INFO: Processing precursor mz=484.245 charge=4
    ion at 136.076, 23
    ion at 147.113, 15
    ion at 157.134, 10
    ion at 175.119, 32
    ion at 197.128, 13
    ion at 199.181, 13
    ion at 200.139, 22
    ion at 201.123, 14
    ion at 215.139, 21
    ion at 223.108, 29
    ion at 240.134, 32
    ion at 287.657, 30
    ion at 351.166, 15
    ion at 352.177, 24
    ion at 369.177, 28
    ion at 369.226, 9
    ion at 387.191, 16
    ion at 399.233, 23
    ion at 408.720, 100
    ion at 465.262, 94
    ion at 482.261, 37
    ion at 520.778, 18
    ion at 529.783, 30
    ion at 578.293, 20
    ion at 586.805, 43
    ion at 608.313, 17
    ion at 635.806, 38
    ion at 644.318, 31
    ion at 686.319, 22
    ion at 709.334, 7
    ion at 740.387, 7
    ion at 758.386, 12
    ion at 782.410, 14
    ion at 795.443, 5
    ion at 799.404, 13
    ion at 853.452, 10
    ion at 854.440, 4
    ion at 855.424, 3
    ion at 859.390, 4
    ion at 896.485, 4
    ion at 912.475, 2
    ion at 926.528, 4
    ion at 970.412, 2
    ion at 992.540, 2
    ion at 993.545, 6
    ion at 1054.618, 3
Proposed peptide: EKEIFDNELLEERNR
Estimated confidence: very strong
Mods: none
Formula: C82H132N24O30
Monoisotopic mass: 1932.9541 Da
Intensity explained: 67%
Bond coverage: 9 of 14
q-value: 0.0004
Taxon: Mus musculus
Neutral mass: 1932.951 Da
Stretches of unproven order: E1-E3, I4-F5, E12-N14
Peak assignments:
y1 175.119
b2-H2O 240.134
y4^2 287.657
y5^2 352.177
b3-H2O 369.177
b3 387.191
y6^2 408.720
y7^2 465.262
b4-H2O 482.261
y8-H2O^2 520.778
y8^2 529.783
y9-NH3^2 578.293
y9^2 586.805
y10-NH3^2 635.806
y10^2 644.318
y5-NH3 686.319
y11-NH3^2 709.334
y6-NH3 799.404
b7-NH3 859.390

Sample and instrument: Species: Mus musculus. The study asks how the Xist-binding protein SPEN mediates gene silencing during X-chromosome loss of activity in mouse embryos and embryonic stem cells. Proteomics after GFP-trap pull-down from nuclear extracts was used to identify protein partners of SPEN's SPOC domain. Nuclear extracts from 50 million cells, sonication and Benzonase digestion, overnight GFP-trap magnetic agarose immunoprecipitation, five washes. Conditions of this sample: material: nuclear extract; extract: GFP-trap immunoprecipitate. Digestion of the proteins employed trypsin. Instrument: Q Exactive HF-X; fragmentation: HCD.